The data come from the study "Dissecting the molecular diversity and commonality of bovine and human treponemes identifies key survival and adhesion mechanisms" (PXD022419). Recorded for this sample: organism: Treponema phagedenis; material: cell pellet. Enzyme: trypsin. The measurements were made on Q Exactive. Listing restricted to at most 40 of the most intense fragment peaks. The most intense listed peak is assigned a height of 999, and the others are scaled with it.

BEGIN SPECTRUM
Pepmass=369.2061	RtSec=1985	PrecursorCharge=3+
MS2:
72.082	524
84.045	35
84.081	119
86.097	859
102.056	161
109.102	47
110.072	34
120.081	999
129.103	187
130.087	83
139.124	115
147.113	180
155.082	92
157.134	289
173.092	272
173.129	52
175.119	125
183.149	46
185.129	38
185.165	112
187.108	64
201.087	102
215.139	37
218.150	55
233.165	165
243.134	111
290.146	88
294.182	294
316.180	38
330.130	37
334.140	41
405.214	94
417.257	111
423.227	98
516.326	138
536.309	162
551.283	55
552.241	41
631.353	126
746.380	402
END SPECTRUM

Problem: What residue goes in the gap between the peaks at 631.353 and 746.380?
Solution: Delta = 115.027; match: aspartate (D) (residue mass 115.027).

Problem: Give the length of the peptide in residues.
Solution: 9 residues long.

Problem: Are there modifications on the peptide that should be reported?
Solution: Nope.

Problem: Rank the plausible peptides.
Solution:
  FLVDDVNKR, 99%

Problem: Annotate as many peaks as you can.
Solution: imm F (120.081), imm L/I (86.097), imm V (72.082), y6 (746.380), a2 (233.165), y4 (516.326), y5 (631.353), y1 (175.119), imm K-NH3 (84.081), y3 (417.257), y7^2 (423.227), y5^2 (316.180), int. VDD (330.130)

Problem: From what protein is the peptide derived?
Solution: MBL fold metallo-hydrolase (FUT82_04235, A0A0B7GTR1, Treponema phagedenis), residues 234 to 242.

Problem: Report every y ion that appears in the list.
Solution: y1, y3, y4, y5, y6 and y7.